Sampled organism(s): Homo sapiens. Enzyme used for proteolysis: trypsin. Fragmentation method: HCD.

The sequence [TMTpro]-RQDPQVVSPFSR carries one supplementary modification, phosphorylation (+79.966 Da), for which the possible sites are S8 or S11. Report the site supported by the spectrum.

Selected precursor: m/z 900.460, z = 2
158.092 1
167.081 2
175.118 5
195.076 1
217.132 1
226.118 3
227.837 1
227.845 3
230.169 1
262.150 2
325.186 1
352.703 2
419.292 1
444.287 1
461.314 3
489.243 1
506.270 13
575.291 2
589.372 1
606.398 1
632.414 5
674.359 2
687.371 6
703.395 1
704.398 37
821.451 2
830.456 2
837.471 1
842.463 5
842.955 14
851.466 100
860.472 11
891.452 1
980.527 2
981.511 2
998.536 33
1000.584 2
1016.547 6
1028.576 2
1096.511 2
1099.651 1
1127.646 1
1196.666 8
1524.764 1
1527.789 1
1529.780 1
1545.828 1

The modification sits at S8, so the peptide is [TMTpro]-RQDPQVVS[Phospho]PFSR. Evidence: y2 at 262.150 and y4 at 506.270. Fits S8. Does not fit S11.

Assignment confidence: 99%
Fragment assignments: 851.466 precursor-H3PO4^2; 704.398 b3; 998.536 y9-H3PO4; 506.270 y4; 1196.666 b8-H3PO4; 687.371 b3-NH3; 175.118 y1; 226.118 PQ internal; 461.314 b1; 1096.511 y9; 262.150 y2; 1000.584 a6; 575.291 y5-H3PO4; 674.359 y6-H3PO4; 1028.576 b6; 1127.646 b7; 489.243 y4-NH3; 158.092 y1-NH3; 1099.651 a7; 325.186 PQV internal; 589.372 b2; 891.452 precursor-H2O^2